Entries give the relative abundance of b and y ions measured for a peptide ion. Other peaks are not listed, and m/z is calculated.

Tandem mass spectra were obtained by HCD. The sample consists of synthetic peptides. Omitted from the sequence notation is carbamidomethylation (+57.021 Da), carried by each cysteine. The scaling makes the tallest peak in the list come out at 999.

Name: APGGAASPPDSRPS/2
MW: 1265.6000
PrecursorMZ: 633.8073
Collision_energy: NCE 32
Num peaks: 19
169.097 204 b2
203.103 140 y2
226.119 79 b3
283.140 283 b4
354.177 376 b5
378.188 96 y7 2+
425.214 202 b6
446.236 368 y4
512.246 136 b7
561.263 58 y5
598.289 360 y13 2+
658.315 110 y6
755.368 999 y7
821.379 52 b10
842.400 519 y8
913.437 411 y9
984.474 66 y10
1041.496 80 y11
1098.517 342 y12

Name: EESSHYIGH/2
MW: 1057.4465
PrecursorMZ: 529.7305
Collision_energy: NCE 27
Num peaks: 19
156.077 999 y1
213.098 724 y2
259.092 271 b2
313.656 221 y5 2+
326.182 297 y3
346.124 41 b3
357.172 134 y6 2+
400.688 733 y7 2+
433.157 15 b4
465.209 245 y8 2+
489.246 519 y4
570.215 152 b5
626.305 330 y5
713.337 231 y6
733.279 232 b6
800.369 753 y7
846.363 206 b7
903.384 400 b8
929.411 40 y8

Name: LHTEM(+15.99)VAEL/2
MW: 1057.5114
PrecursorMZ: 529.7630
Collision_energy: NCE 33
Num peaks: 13
132.102 599 y1
251.150 257 b2
261.145 71 y2
314.642 396 b5 2+
332.182 52 y3
352.198 106 b3
364.176 110 b6 2+
399.694 47 b7 2+
481.241 211 b4
628.276 999 b5
727.344 857 b6
798.381 385 b7
927.424 231 b8

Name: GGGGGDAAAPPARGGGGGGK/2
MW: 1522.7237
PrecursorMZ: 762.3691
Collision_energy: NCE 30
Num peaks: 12
401.142 63 b6
455.746 40 y11 2+
472.179 65 b7
543.216 128 b8
562.302 144 y14 2+
614.253 235 b9
705.348 54 y18 2+
813.433 69 y10
910.485 999 y11
981.522 259 y12
1052.560 131 y13
1123.597 83 y14

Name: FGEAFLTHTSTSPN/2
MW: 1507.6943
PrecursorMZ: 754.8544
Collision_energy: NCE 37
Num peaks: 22
133.061 92 y1
205.097 286 b2
230.114 999 y2
317.146 90 y3
334.140 190 b3
405.177 99 b4
552.245 26 b5
606.273 6 y6
665.329 10 b6
681.320 12 y13 2+
743.332 28 y7
766.377 15 b7
844.380 25 y8
903.436 40 b8
957.464 13 y9
1004.484 33 b9
1091.516 12 b10
1104.532 17 y10
1175.569 15 y11
1192.563 10 b11
1279.595 8 b12
1361.633 6 y13

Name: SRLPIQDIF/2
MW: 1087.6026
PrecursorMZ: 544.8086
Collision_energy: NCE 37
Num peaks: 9
166.086 275 y1
227.642 26 b4 2+
244.140 62 b2
279.170 42 y2
357.224 126 b3
567.361 290 b5
695.420 86 b6
810.447 999 b7
923.531 55 b8

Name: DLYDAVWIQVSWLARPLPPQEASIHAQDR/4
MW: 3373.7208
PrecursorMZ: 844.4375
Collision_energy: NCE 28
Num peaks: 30
175.119 576 y1
229.118 663 b2
245.124 120 y4 2+
392.182 201 b3
418.204 108 y3
489.242 138 y4
507.209 241 b4
578.246 271 b5
626.300 348 y5
674.834 719 y12 2+
677.314 98 b6
739.385 104 y6
800.424 188 y21 3+
826.417 331 y7
857.953 189 y15 2+
863.393 123 b7
893.471 298 y16 2+
897.454 282 y8
950.013 335 y17 2+
1026.496 193 y9
1043.053 247 y18 2+
1049.544 236 y27 3+
1062.568 88 b18 2+
1086.569 999 y19 2+
1136.103 600 y20 2+
1200.133 700 y21 2+
1251.608 220 y11
1256.675 431 y22 2+
1348.660 155 y12
1349.714 242 y23 2+

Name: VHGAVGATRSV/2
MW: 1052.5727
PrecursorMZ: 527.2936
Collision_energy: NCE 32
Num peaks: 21
118.086 1 y1
205.118 7 y2
237.135 506 b2
294.156 102 b3
345.201 1 y7 2+
347.188 6 b8 2+
361.219 6 y3
365.193 110 b4
425.238 8 b9 2+
462.267 16 y4
464.262 43 b5
468.754 42 b10 2+
477.759 688 y10 2+
521.283 7 b6
533.304 24 y5
590.326 208 y6
592.320 5 b7
689.394 155 y7
760.431 126 y8
817.453 999 y9
954.512 15 y10

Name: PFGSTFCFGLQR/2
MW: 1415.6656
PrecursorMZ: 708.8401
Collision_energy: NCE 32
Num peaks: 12
175.119 181 y1
245.128 382 b2
302.150 177 b3
389.182 78 b4
473.283 132 y4
620.352 140 y5
780.382 510 y6
927.451 324 y7
1028.498 283 y8
1115.530 193 y9
1172.552 999 y10
1319.620 461 y11

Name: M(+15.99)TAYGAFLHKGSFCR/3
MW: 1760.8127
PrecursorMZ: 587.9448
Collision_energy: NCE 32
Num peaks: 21
175.119 136 y1
249.090 439 b2
320.127 136 b3
335.150 24 y2
377.687 61 y6 2+
446.216 331 y7 2+
482.218 27 y3
502.758 130 y8 2+
569.250 45 y4
576.293 204 y9 2+
611.811 158 y10 2+
626.271 646 y5
640.322 940 y11 2+
721.854 999 y12 2+
754.366 457 y6
757.372 815 y13 2+
807.896 150 y14 2+
891.425 355 y7
1004.509 224 y8
1151.578 58 y9
1279.636 19 y11